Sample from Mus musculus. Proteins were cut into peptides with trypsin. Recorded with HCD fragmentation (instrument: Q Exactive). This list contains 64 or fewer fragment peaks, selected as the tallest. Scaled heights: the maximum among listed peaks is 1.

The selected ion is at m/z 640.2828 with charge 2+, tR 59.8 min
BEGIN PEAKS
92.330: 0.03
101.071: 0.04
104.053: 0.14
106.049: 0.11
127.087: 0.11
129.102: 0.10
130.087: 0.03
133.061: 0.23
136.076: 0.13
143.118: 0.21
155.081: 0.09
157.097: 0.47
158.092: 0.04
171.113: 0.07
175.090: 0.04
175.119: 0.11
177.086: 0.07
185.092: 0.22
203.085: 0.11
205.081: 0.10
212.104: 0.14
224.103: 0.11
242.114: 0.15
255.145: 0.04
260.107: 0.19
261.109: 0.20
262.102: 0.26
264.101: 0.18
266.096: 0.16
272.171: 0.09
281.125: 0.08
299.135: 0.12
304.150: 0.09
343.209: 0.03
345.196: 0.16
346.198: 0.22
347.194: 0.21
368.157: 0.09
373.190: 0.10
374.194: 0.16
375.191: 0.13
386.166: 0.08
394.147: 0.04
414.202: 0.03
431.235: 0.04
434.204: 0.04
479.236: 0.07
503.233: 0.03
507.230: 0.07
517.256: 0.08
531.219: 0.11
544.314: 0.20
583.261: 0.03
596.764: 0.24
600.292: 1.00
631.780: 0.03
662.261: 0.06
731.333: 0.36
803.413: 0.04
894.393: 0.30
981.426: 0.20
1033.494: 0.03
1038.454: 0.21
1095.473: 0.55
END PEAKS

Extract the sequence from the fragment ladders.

The precursor ion at m/z 640.2828 carries charge 2+, so its neutral mass is 1278.551 Da.

y-ion ladder, read starting at the C-terminus, from H2O plus a proton (19.018):
y1 175.119: +156.101 = R
y2 272.171: +97.052 = P
y3 343.209: +71.038 = A
y5 600.292: +257.083 = possibly C(+57.02) + P, or E + Q (order not shown)
y6 731.333: +131.041 = M
y7 894.393: +163.060 = Y
y8 981.426: +87.033 = S
y9 1038.454: +57.028 = G
y10 1095.473: +57.019 = G
Remaining mass between the last y ion and MH+: 184.09 = possibly P + S (order not shown)

For the b series, read from the N-terminus and start from a proton (1.007):
b2 185.092: +184.085 = possibly P + S (order not shown)
b3 242.114: +57.022 = G
b4 299.135: +57.021 = G
b5 386.166: +87.031 = S

From these steps alone: [184.085]GGSYM[257.083]APR.

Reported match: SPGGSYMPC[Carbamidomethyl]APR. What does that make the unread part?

184.085 Da is SP, whose residues add up to 184.085.
257.083 Da is PC[Carbamidomethyl], whose residues add up to 257.083.
Calculated mass 1278.549 Da; observed 1278.551 Da.

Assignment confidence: firm
Fragment ions: 600.292 [y5] | 1095.473 [y10] | 157.097 [a2] | 731.333 [y6] | 894.393 [y7] | 596.764 [y11(2+)] | 185.092 [b2] | 1038.454 [y9] | 981.426 [y8] | 242.114 [b3] | 104.053 [immonium M] | 212.104 [PGG internal] | 136.076 [immonium Y] | 299.135 [b4] | 224.103 [b3-H2O] | 175.119 [y1] | 127.087 [PG-CO internal] | 531.219 [b6-H2O] | 272.171 [y2] | 368.157 [b5-H2O] | 155.081 [PG internal] | 386.166 [b5] | 281.125 [b4-H2O] | 662.261 [b7-H2O] | 158.092 [y1-NH3] | 255.145 [y2-NH3] | 343.209 [y3] | 583.261 [y5-NH3]